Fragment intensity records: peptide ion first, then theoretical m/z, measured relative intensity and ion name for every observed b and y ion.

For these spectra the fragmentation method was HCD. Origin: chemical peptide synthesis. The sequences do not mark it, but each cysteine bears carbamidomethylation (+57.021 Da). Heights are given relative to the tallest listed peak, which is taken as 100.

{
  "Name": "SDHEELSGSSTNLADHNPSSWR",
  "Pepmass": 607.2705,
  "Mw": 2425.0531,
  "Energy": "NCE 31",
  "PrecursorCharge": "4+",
  "ions": {"175.119": [20.0, "y1"], "316.661": [13.0, "y5++"], "340.125": [14.0, "b3"], "356.151": [6.0, "b6++"], "361.198": [8.0, "y2"], "373.683": [4.0, "y6++"], "399.667": [12.0, "b7++"], "428.178": [5.0, "b8++"], "442.212": [22.0, "y7++"], "448.230": [16.0, "y3"], "469.168": [19.0, "b4"], "471.694": [6.0, "b9++"], "499.726": [13.0, "y8++"], "535.244": [66.0, "y9++"], "591.786": [52.0, "y10++"], "598.210": [75.0, "b5"], "632.315": [100.0, "y5"], "648.808": [69.0, "y11++"], "653.305": [6.0, "y18+++"], "679.297": [5.0, "b13++"], "699.331": [57.0, "y12++"], "711.294": [57.0, "b6"], "742.847": [57.0, "y13++"], "746.358": [39.0, "y6"], "786.363": [31.0, "y14++"], "798.326": [22.0, "b7"], "814.874": [35.0, "y15++"], "855.348": [16.0, "b8"], "858.390": [17.0, "y16++"], "883.417": [26.0, "y7"], "942.380": [11.0, "b9"], "998.444": [20.0, "y8"], "1069.481": [17.0, "y9"]}
}

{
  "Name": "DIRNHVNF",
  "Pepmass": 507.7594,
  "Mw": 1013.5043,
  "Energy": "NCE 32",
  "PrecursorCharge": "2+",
  "ions": {"166.086": [54.0, "y1"], "229.118": [5.0, "b2"], "280.129": [32.0, "y2"], "318.664": [66.0, "b5++"], "368.198": [57.0, "b6++"], "385.219": [7.0, "b3"], "425.220": [64.0, "b7++"], "450.246": [30.0, "y7++"], "499.262": [26.0, "b4"], "636.321": [100.0, "b5"], "735.390": [39.0, "b6"], "786.401": [3.0, "y6"], "849.433": [7.0, "b7"]}
}

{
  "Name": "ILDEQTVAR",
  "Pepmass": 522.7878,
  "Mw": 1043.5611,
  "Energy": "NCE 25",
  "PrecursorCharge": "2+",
  "ions": {"175.119": [2.0, "y1"], "227.175": [25.0, "b2"], "246.156": [5.0, "y2"], "342.202": [6.0, "b3"], "345.224": [3.0, "y3"], "409.704": [2.0, "y7++"], "446.272": [10.0, "y4"], "466.246": [8.0, "y8++"], "471.245": [3.0, "b4"], "574.331": [11.0, "y5"], "599.304": [1.0, "b5"], "703.373": [13.0, "y6"], "818.400": [100.0, "y7"], "931.484": [20.0, "y8"]}
}

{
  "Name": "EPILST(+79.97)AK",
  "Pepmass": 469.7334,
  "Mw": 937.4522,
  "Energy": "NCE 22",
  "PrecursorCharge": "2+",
  "ions": {"147.113": [4.0, "y1"], "218.150": [5.0, "y2"], "356.686": [24.0, "y6++"], "399.164": [14.0, "y3"], "405.212": [6.0, "y7++"], "453.271": [1.0, "b4"], "486.196": [100.0, "y4"], "599.280": [75.0, "y5"], "712.364": [28.0, "y6"]}
}

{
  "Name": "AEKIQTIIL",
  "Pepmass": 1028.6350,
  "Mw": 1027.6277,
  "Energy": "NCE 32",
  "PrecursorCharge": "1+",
  "ions": {"201.087": [8.0, "b2"], "245.186": [4.0, "y2"], "329.182": [33.0, "b3"], "442.266": [100.0, "b4"], "570.325": [40.0, "b5"], "587.376": [5.0, "y5"], "671.372": [51.0, "b6"], "784.456": [76.0, "b7"], "897.540": [32.0, "b8"]}
}

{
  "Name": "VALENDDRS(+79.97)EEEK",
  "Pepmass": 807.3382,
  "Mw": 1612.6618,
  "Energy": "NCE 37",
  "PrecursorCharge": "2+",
  "ions": {"147.113": [53.0, "y1"], "171.113": [100.0, "b2"], "276.155": [37.0, "y2"], "284.197": [28.0, "b3"], "405.198": [13.0, "y3"], "757.804": [15.0, "y12++"], "913.437": [12.0, "b8"]}
}

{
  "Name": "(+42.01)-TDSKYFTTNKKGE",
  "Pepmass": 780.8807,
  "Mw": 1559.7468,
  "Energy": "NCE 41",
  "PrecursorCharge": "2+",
  "ions": {"148.060": [4.0, "y1"], "205.082": [5.0, "y2"], "259.092": [10.0, "b2"], "333.177": [100.0, "y3"], "346.124": [23.0, "b3"], "461.272": [31.0, "y4"], "474.219": [9.0, "b4"], "575.315": [12.0, "y5"], "637.283": [30.0, "b5"], "676.362": [6.0, "y6"], "777.410": [12.0, "y7"], "784.351": [4.0, "b6"], "924.479": [6.0, "y8"], "1087.542": [4.0, "y9"]}
}

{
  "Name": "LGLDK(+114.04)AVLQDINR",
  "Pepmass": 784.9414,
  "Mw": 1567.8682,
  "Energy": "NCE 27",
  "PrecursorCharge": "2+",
  "ions": {"171.113": [5.0, "b2"], "175.119": [14.0, "y1"], "289.162": [14.0, "y2"], "399.224": [10.0, "b4"], "402.246": [17.0, "y3"], "517.273": [26.0, "y4"], "585.833": [14.0, "y9++"], "641.362": [39.0, "b5"], "643.347": [18.0, "y10++"], "645.331": [50.0, "y5"], "699.889": [20.0, "y11++"], "712.399": [34.0, "b6"], "728.399": [32.0, "y12++"], "758.416": [100.0, "y6"], "811.467": [49.0, "b7"], "857.484": [61.0, "y7"], "924.551": [25.0, "b8"], "928.521": [79.0, "y8"], "1052.610": [13.0, "b9"], "1167.637": [10.0, "b10"], "1170.659": [21.0, "y9"], "1285.686": [13.0, "y10"], "1394.764": [7.0, "b12"]}
}

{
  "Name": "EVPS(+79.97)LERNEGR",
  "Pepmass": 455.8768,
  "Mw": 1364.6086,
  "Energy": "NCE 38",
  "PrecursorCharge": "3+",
  "ions": {"175.119": [100.0, "y1"], "181.095": [9.0, "y3++"], "229.118": [15.0, "b2"], "232.140": [88.0, "y2"], "316.167": [45.0, "y5++"], "361.183": [12.0, "y3"], "380.688": [30.0, "y6++"], "437.230": [60.0, "y7++"], "475.226": [42.0, "y4"]}
}

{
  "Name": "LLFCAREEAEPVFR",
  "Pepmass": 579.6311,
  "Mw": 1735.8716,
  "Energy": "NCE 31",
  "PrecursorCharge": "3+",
  "ions": {"175.119": [3.0, "y1"], "227.175": [10.0, "b2"], "259.658": [3.0, "y4++"], "322.187": [1.0, "y2"], "518.309": [13.0, "y4"], "566.791": [1.0, "y9++"], "602.309": [7.0, "y10++"], "647.351": [1.0, "y5"], "682.325": [19.0, "y11++"], "718.388": [2.0, "y6"], "755.859": [100.0, "y12++"], "812.401": [21.0, "y13++"], "976.473": [1.0, "y8"]}
}